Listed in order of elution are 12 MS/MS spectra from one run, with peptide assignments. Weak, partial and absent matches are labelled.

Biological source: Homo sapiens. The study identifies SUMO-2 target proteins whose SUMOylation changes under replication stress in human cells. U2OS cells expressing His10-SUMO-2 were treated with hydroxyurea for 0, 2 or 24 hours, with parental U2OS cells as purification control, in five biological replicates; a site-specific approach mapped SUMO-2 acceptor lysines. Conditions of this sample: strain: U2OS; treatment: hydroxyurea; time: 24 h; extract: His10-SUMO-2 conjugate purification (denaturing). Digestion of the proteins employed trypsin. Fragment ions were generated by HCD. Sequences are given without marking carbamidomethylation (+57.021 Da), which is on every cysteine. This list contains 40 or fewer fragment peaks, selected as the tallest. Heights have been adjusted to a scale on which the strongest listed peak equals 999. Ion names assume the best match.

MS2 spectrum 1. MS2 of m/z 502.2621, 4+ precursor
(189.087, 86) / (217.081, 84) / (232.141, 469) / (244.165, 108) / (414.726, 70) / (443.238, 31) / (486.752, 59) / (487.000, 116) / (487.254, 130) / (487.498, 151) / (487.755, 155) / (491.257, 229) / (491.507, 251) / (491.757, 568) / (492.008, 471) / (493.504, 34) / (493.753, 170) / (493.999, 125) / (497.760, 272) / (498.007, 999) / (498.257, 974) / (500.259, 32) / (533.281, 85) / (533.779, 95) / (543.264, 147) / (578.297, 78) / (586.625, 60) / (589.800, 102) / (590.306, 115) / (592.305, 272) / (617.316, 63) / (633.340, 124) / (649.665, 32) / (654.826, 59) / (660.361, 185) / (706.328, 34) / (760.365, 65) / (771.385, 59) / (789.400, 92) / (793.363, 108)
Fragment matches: 232.141 -> y_2, 589.800 -> y_11^2, 617.316 -> y_16^3, 414.726 -> b_6^2, 443.238 -> b_7^2, 491.757 -> b_8^2, 592.305 -> b_15^3, 543.264 -> y_5-NH3, 706.328 -> y_6-NH3, 793.363 -> y_7-NH3, 760.365 -> y_14-H2O^2, 533.281 -> b_9-H2O^2, 533.779 -> b_9-NH3^2, 633.340 -> b_11-H2O^2, 497.760 -> prec-H2O^4, 498.007 -> prec-NH3^4, 498.257 -> prec-NH3^4 isotope, 590.306 -> y_11^2 isotope
ID: RRRTEEGPTLSYGRDGR - high
Theoretical neutral mass: 2005.0202 Da; Precursor mass error: -0.4 ppm; Protein: Matrin-3 (MATR3, P43243); Location: 147-163

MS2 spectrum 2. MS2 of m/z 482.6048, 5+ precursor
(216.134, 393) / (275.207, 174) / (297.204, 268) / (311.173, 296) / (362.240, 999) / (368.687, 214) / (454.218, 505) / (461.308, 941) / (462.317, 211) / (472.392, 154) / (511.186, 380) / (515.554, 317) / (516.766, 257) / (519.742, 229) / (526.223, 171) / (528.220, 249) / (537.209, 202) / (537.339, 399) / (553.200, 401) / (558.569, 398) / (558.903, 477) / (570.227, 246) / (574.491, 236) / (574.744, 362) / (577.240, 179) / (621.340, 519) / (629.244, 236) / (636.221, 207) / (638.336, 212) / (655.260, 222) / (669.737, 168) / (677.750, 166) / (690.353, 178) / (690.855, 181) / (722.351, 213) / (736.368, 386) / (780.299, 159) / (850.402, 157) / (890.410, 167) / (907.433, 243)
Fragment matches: 275.207 -> y_2, 362.240 -> y_3, 461.308 -> y_4, 621.340 -> y_5, 311.173 -> y_5^2, 736.368 -> y_6, 368.687 -> y_6^2, 850.402 -> y_7, 907.433 -> y_8, 454.218 -> y_8^2, 519.742 -> y_9^2, 780.299 -> b_13^2, 890.410 -> y_8-NH3, 570.227 -> b_5-NH3, 677.750 -> b_11-NH3^2, 216.134 -> internal SK
ID: NSDRNMEEHEEMGNDCVSKK - high
Theoretical neutral mass: 2407.9791 Da; Precursor mass error: +3.5 ppm; Protein: Centromere protein C (CENPC, Q03188); Location: 457-476

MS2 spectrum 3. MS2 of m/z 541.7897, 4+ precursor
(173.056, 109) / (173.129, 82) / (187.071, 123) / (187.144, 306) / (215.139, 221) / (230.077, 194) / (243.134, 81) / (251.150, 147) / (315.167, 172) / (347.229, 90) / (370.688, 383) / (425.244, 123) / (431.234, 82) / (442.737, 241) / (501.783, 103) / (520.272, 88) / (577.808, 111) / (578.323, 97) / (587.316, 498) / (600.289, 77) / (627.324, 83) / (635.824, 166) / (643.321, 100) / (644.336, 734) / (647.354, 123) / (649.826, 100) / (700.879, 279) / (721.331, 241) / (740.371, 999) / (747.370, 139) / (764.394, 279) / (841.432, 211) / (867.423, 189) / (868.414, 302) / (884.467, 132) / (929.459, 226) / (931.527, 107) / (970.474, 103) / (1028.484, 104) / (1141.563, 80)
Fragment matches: 347.229 -> y_3, 931.527 -> y_8, 501.783 -> y_9^2, 587.316 -> y_11^2, 644.336 -> y_12^2, 700.879 -> y_13^2, 764.394 -> b_7, 635.824 -> y_12-NH3^2, 747.370 -> b_7-NH3
ID: KKTGYGELNGNAGEREISLK - high
Theoretical neutral mass: 2163.1284 Da; Precursor mass error: +0.6 ppm; Protein: FMR1-interacting protein NUFIP2 (NUFIP2, Q7Z417); Location: 90-109

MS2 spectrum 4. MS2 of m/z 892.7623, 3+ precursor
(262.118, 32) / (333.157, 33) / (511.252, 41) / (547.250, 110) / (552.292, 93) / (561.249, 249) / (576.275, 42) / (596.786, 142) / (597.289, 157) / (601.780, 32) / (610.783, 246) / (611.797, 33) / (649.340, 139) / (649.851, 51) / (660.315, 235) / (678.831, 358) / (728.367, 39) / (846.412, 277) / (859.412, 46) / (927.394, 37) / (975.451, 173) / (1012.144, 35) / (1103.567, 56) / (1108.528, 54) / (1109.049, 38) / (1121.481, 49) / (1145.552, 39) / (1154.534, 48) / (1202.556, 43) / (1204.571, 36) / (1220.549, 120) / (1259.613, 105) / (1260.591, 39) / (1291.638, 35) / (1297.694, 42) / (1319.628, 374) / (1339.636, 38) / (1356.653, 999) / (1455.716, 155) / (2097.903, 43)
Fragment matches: 576.275 -> y_5, 846.412 -> y_9, 975.451 -> y_10, 1145.552 -> y_12, 1202.556 -> y_13, 601.780 -> y_13^2, 1259.613 -> y_14, 1356.653 -> y_15, 678.831 -> y_15^2, 1455.716 -> y_16, 728.367 -> y_16^2, 262.118 -> b_3, 333.157 -> b_4, 927.394 -> b_10, 1121.481 -> b_12, 561.249 -> b_12^2, 1220.549 -> b_13, 610.783 -> b_13^2, 1319.628 -> b_14, 660.315 -> b_14^2, 1339.636 -> y_15-NH3, 1291.638 -> a_14, 511.252 -> internal PGGGLE
ID: GGFAQGGHSQGHVVPGGGLEGGGVASQDR as its M+1 isotope - high
Theoretical neutral mass: 2674.2596 Da; Protein: Scaffold attachment factor B2 (SAFB2, Q14151); Location: 904-932

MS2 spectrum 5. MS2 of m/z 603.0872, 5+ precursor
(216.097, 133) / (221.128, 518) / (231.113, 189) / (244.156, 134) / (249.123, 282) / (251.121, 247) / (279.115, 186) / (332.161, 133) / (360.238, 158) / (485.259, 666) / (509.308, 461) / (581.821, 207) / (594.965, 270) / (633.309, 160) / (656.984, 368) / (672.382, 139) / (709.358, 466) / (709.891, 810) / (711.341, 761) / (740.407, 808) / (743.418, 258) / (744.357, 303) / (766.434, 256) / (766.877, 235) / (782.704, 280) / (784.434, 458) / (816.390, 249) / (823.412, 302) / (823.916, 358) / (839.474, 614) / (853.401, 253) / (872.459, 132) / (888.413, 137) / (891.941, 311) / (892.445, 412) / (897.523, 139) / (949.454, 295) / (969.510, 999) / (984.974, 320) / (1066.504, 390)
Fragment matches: 709.358 -> y_10^2, 766.877 -> y_11^2, 823.412 -> y_12^2, 891.941 -> y_13^2, 594.965 -> y_13^3, 949.454 -> y_14^2, 633.309 -> y_14^3, 984.974 -> y_15^2, 656.984 -> y_15^3, 1066.504 -> y_16^2, 711.341 -> y_16^3, 744.357 -> y_17^3, 782.704 -> y_18^3, 816.390 -> y_19^3, 249.123 -> b_2, 231.113 -> b_2-H2O, 332.161 -> b_3-H2O, 221.128 -> a_2, 216.097 -> internal SQ, 823.916 -> y_12^2 isotope, 892.445 -> y_13^2 isotope
ID: FTTSQTDVYADHLDWHYRQNRTEK - high
Theoretical neutral mass: 3010.3958 Da; Precursor mass error: +1.3 ppm; Protein: Pre-mRNA cleavage complex 2 protein Pcf11 (PCF11, O94913); Location: 1350-1373

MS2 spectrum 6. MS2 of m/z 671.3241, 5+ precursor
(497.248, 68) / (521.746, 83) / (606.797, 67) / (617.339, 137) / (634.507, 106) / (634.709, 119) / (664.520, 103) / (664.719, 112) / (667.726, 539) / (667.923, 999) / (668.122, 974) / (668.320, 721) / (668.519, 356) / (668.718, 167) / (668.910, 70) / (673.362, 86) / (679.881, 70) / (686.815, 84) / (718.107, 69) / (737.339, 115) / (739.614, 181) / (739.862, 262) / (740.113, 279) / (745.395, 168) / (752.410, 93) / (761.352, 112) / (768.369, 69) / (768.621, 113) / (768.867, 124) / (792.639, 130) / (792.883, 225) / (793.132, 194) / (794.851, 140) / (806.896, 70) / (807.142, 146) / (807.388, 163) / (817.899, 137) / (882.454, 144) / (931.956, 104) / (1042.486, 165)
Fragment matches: 617.339 -> y_5, 745.395 -> y_6, 882.454 -> y_7, 1042.486 -> y_8, 521.746 -> y_8^2, 606.797 -> y_10^2, 686.815 -> y_11^2, 737.339 -> y_12^2, 794.851 -> y_13^2, 761.352 -> b_15-NH3^2, 817.899 -> b_16-NH3^2, 931.956 -> b_18-NH3^2, 667.726 -> prec-H2O^5, 667.923 -> prec-NH3^5, 668.122 -> prec-NH3^5 isotope, 668.320 -> prec-NH3^5 2nd isotope, 668.519 -> prec-NH3^5 3rd isotope
ID: QGPDSERGGEAARLNLLDTCAVCHQNIQSR - high
Theoretical neutral mass: 3351.5797 Da; Precursor mass error: +1.3 ppm; Protein: Transcription intermediary factor 1-alpha (TRIM24, O15164); Location: 37-66

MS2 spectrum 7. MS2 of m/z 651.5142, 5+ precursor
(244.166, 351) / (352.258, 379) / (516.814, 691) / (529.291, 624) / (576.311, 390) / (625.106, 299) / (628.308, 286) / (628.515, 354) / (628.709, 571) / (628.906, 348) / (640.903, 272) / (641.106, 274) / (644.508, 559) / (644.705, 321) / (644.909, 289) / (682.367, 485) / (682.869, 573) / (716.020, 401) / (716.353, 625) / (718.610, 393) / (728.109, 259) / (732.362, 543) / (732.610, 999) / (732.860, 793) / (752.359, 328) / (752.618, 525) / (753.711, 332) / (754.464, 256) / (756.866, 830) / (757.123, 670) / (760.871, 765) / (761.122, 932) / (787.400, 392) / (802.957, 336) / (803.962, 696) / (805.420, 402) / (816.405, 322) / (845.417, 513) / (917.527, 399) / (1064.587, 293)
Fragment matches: 754.464 -> y_7, 917.527 -> y_8, 1064.587 -> y_9, 576.311 -> y_10^2, 716.020 -> y_19^3, 753.711 -> y_20^3, 787.400 -> y_21^3, 816.405 -> y_22^3, 845.417 -> y_23^3, 628.308 -> y_29^5, 716.353 -> y_19^3 isotope
ID: DPNGPTHSSTLFVRDDGSSMSFYVRPSPAK as its M+1 isotope - moderate; alternatively DPN[+0.9840]GPTHSSTLFVRDDGSSMSFYVRPSPAK - very low
The extra dalton could be deamidation or an isotope peak.
Protein: Telomeric repeat-binding factor 2-interacting protein 1 (TERF2IP, Q9NYB0); Location: 10-39

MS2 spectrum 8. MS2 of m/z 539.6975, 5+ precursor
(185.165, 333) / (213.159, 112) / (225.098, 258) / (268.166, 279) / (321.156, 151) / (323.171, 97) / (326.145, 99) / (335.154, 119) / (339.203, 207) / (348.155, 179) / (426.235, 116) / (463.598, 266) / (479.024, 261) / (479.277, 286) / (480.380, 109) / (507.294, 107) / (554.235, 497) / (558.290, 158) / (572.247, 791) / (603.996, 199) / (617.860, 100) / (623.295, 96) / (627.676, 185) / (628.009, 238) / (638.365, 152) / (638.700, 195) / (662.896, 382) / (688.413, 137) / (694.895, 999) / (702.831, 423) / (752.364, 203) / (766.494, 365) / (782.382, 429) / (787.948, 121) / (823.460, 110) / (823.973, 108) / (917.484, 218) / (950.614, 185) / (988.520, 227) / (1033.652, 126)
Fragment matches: 766.494 -> y_7, 950.614 -> y_9, 617.860 -> y_11^2, 694.895 -> y_13^2, 463.598 -> y_13^3, 787.948 -> y_15^2, 823.460 -> y_16^2, 638.365 -> y_19^3, 225.098 -> b_2, 572.247 -> b_5, 335.154 -> b_6^2, 782.382 -> b_7, 1033.652 -> y_10-CH4SO, 662.896 -> y_13-CH4SO^2, 554.235 -> b_5-H2O, 326.145 -> b_6-H2O^2, 185.165 -> internal VI-CO, 213.159 -> internal VI, 268.166 -> internal LPG, 339.203 -> internal PGLA, 348.155 -> internal PYS, 426.235 -> internal PGLAS, 558.290 -> internal PYSPL, 623.295 -> internal PGHM[+15.9949]AL, 638.700 -> y_19^3 isotope
ID: SHPYSPLPGLASVPGHM[+15.9949]ALPRPGVIK - high
Theoretical neutral mass: 2693.4476 Da; Precursor mass error: +1.3 ppm; Protein: Fos-related antigen 2 (FOSL2, P15408); Location: 79-104

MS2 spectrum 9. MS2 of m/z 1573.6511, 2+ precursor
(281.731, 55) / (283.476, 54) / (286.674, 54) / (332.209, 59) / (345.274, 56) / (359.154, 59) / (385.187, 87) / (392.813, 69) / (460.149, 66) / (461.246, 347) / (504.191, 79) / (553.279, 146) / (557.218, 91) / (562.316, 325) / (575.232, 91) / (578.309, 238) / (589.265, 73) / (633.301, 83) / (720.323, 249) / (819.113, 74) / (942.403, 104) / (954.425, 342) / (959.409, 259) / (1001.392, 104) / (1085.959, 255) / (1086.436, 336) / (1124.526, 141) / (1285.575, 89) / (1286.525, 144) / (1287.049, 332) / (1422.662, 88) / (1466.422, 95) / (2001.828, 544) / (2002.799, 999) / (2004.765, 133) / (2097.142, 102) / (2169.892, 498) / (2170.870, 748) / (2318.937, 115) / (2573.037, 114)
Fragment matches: 461.246 -> y_4, 633.301 -> y_6, 720.323 -> y_7, 954.425 -> y_9, 1124.526 -> y_11, 1001.392 -> y_18^2, 2169.892 -> y_20, 1286.525 -> y_24^2, 504.191 -> b_5, 575.232 -> b_6, 557.218 -> b_6-H2O, 959.409 -> b_10-H2O, 2004.765 -> b_19-H2O
ID: ADTDTAPASFPAPGCCENCGISFSGDGTQR - high
Theoretical neutral mass: 3145.2812 Da; Precursor mass error: +2.1 ppm; Protein: Methyl-CpG-binding domain protein 1 (MBD1, Q9UIS9); Location: 118-147

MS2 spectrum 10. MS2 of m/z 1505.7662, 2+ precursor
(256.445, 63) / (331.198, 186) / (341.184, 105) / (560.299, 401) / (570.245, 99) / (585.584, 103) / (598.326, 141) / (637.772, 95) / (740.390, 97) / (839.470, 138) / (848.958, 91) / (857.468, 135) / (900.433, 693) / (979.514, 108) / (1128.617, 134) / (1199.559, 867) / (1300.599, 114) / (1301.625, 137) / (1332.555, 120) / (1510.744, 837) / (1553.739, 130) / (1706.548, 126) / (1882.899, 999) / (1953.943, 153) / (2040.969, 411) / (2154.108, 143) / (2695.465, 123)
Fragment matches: 331.198 -> y_3, 900.433 -> y_8, 1199.559 -> y_11, 1300.599 -> y_12, 1510.744 -> y_14, 1882.899 -> y_18, 1953.943 -> y_19, 2040.969 -> y_20, 857.468 -> b_9, 1128.617 -> b_12, 740.390 -> b_8-H2O, 839.470 -> b_9-H2O
ID: IQSGITGTVISAPSSTPITPAMPLDEDPSK - high
Theoretical neutral mass: 3009.5216 Da; Precursor mass error: -1.3 ppm; Protein: Zinc finger protein 532 (ZNF532, Q9HCE3); Location: 719-748

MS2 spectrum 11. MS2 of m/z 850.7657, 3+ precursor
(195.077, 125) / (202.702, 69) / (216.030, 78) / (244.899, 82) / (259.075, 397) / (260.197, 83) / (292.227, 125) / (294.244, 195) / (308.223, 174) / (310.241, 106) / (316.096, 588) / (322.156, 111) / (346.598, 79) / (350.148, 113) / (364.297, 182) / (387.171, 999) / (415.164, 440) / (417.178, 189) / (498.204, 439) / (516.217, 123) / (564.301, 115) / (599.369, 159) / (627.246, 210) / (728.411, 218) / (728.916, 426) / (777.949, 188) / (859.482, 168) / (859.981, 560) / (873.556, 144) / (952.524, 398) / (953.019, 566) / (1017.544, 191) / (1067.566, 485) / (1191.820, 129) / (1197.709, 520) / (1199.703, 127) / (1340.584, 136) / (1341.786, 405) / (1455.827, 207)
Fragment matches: 260.197 -> y_2, 1197.709 -> y_10, 599.369 -> y_10^2, 1341.786 -> y_12, 1455.827 -> y_13, 728.411 -> y_13^2, 777.949 -> y_14^2, 859.482 -> y_15^2, 952.524 -> y_16^2, 1067.566 -> y_18^2, 417.178 -> b_4, 953.019 -> y_16^2 isotope
ID: Q[+0.9840]MGVTEWYVNGSPIDTLREILK - moderate; alternatively QMGVTEWYVNGSPIDTLREILK as its M+1 isotope - very low
The extra dalton could be deamidation or an isotope peak.
Protein: Protein Wiz (WIZ, O95785); Location: 1068-1089

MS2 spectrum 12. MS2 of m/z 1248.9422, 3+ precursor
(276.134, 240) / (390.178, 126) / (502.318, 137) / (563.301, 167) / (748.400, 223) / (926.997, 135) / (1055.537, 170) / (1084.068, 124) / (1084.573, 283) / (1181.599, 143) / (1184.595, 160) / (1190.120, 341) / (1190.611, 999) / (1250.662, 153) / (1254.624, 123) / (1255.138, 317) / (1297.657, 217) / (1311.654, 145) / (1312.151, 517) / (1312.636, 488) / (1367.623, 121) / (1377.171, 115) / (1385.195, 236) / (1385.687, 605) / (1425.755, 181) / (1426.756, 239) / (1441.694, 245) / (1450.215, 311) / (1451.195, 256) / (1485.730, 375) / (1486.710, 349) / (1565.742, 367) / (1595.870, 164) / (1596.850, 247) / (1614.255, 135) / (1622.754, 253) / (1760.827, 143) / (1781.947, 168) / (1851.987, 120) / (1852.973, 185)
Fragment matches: 502.318 -> y_4, 1055.537 -> y_8, 1184.595 -> y_9, 1297.657 -> y_10, 1425.755 -> y_11, 1595.870 -> y_13, 1851.987 -> y_16, 1084.068 -> y_19^2, 1190.120 -> y_21^2, 1254.624 -> y_22^2, 1311.654 -> y_23^2, 1385.195 -> y_24^2, 1181.599 -> y_21-NH3^2, 390.178 -> internal FQN, 1084.573 -> y_19^2 isotope, 1385.687 -> y_24^2 isotope, 1426.756 -> y_11 isotope
ID: LIFQNCAEFNEPDSEVANAGIKLENYFEELLK - high
Theoretical neutral mass: 3743.8029 Da; Precursor mass error: +0.5 ppm; Protein: Transcription intermediary factor 1-alpha (TRIM24, O15164); Location: 971-1002